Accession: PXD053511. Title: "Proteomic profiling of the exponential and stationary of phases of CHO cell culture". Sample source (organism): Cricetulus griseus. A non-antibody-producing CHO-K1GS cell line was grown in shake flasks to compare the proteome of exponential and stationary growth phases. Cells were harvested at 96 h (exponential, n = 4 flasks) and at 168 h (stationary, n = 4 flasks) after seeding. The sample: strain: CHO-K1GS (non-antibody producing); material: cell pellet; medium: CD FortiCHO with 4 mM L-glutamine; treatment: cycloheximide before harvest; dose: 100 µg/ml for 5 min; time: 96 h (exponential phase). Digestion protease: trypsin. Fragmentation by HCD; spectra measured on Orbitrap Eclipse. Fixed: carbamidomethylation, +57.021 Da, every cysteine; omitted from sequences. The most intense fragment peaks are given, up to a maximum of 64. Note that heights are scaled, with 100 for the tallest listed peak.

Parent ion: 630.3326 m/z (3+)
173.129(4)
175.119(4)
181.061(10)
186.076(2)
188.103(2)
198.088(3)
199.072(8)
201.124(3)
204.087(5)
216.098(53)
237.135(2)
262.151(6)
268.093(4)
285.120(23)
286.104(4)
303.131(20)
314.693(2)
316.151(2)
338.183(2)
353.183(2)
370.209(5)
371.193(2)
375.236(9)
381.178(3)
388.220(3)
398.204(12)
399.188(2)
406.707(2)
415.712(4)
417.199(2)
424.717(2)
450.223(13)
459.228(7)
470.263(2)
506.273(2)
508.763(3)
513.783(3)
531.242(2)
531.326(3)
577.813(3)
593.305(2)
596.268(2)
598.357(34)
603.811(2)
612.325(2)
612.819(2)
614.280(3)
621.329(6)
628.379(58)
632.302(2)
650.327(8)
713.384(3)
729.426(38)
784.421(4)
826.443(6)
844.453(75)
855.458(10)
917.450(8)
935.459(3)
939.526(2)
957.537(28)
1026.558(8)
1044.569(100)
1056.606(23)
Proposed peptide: HVTPASGPTSVAADPPSIGK
Estimated probability: 0.90
Mods: none
Elemental formula: C82H133N23O28
Bond coverage: 11 of 19
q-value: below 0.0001
Source protein: Serine/Arginine-related protein 53 isoform X2 (Rsrc1, A0A8C2LIG2)
Position in protein: 262-281
Neutral mass: 1887.976 Da
Interpreted peaks: 598.36 y6, 713.38 y7, 784.42 y8, 855.46 y9, 237.14 b2, 338.18 b3, 506.27 b5, 593.31 b6, 650.33 b7, 424.72 b9²⁺, 935.46 b10, 415.71 b9-H2O²⁺, 917.45 b10-H2O, 459.23 b10-H2O²⁺, 508.76 b11-H2O²⁺